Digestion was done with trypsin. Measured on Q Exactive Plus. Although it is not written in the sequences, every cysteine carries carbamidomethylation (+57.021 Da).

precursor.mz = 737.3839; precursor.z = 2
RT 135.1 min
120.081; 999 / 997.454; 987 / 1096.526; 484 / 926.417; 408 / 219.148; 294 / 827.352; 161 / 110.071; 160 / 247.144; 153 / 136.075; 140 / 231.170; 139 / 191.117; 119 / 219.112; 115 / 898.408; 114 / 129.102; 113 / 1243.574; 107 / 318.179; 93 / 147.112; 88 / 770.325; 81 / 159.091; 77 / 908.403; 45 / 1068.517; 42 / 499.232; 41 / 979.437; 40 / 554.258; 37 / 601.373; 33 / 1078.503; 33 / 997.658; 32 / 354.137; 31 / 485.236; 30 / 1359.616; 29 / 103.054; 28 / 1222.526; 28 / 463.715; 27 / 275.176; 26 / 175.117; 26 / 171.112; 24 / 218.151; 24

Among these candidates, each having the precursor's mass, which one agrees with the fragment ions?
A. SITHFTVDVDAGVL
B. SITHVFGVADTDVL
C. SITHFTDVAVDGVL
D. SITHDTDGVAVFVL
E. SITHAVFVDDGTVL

SITHDTDGVAVFVL, option D. A count of matched b and y ions gives 2 for A, 2 for B, 2 for C, 9 for D and 2 for E.

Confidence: confident
Fragment matches: 231.170 y2, 554.258 b5, 770.325 b7, 827.352 b8, 926.417 b9, 463.715 b9^2+, 997.454 b10, 499.232 b10^2+, 1096.526 b11, 908.403 b9-18, 979.437 b10-18, 1078.503 b11-18, 171.112 internal VA, 219.148 internal VF-28, 247.144 internal VF, 318.179 internal AVF, 110.071 imm H, 120.081 imm F